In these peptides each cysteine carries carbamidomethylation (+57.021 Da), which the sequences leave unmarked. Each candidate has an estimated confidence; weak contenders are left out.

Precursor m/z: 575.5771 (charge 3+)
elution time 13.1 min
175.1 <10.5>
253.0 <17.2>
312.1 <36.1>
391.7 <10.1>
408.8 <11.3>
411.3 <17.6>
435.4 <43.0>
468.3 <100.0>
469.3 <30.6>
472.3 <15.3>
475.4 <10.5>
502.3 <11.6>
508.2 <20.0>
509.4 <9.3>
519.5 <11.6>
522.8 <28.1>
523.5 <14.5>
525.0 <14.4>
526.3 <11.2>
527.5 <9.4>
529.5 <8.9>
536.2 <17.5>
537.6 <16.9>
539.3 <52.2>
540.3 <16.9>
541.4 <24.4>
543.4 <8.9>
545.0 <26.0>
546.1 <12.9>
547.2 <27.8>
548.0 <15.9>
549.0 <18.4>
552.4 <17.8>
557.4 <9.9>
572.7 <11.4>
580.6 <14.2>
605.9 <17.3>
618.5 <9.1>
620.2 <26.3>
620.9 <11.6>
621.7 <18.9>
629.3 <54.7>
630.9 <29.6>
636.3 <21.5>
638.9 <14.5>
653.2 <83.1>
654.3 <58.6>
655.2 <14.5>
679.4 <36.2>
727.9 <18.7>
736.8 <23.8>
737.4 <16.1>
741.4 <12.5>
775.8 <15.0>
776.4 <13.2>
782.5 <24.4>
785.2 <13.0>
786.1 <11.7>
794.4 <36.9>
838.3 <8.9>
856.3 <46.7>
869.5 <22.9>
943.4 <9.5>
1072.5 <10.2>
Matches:
* HDDGTQSDSENAGVHR: 0.99
Modified residues: none; Precursor error: -3.0 ppm; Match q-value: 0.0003; Observed mass: 1723.709 Da
Matched peaks:
175.1 <10.5> y1
253.0 <17.2> b2
312.1 <36.1> y2
391.7 <10.1> ?
408.8 <11.3> ?
411.3 <17.6> y3
435.4 <43.0> y8++
468.3 <100.0> y4
469.3 <30.6> y4 iso1
472.3 <15.3> b9++
475.4 <10.5> ?
502.3 <11.6> ?
508.2 <20.0> b5-H2O
509.4 <9.3> b5-H2O iso1
519.5 <11.6> ?
522.8 <28.1> ?
523.5 <14.5> ?
525.0 <14.4> ?
526.3 <11.2> b5
527.5 <9.4> ?
529.5 <8.9> ?
536.2 <17.5> y10++
537.6 <16.9> ?
539.3 <52.2> y5
540.3 <16.9> y5 iso1
541.4 <24.4> ?
543.4 <8.9> ?
545.0 <26.0> ?
546.1 <12.9> ?
547.2 <27.8> ?
548.0 <15.9> ?
549.0 <18.4> ?
552.4 <17.8> ?
557.4 <9.9> ?
572.7 <11.4> ?
580.6 <14.2> ?
605.9 <17.3> ?
618.5 <9.1> ?
620.2 <26.3> ?
620.9 <11.6> ?
621.7 <18.9> ?
629.3 <54.7> b12++
630.9 <29.6> ?
636.3 <21.5> b6-H2O or y6-NH3
638.9 <14.5> ?
653.2 <83.1> y6
654.3 <58.6> ?
655.2 <14.5> ?
679.4 <36.2> y13++
727.9 <18.7> ?
736.8 <23.8> y14++
737.4 <16.1> ?
741.4 <12.5> b7
775.8 <15.0> b15++
776.4 <13.2> ?
782.5 <24.4> y7
785.2 <13.0> ?
786.1 <11.7> ?
794.4 <36.9> y15++
838.3 <8.9> ?
856.3 <46.7> b8
869.5 <22.9> y8
943.4 <9.5> b9
1072.5 <10.2> b10

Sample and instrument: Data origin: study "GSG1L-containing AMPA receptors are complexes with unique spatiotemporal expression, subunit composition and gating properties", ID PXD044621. Organism: Rattus norvegicus. Recorded for this sample: material: brain membranes; extract: affinity purified protein complexes, in-gel tryptic digest. The digesting enzyme was trypsin. The peptides were measured on LTQ Orbitrap Elite. Fragment tolerance: 0.5 m/z.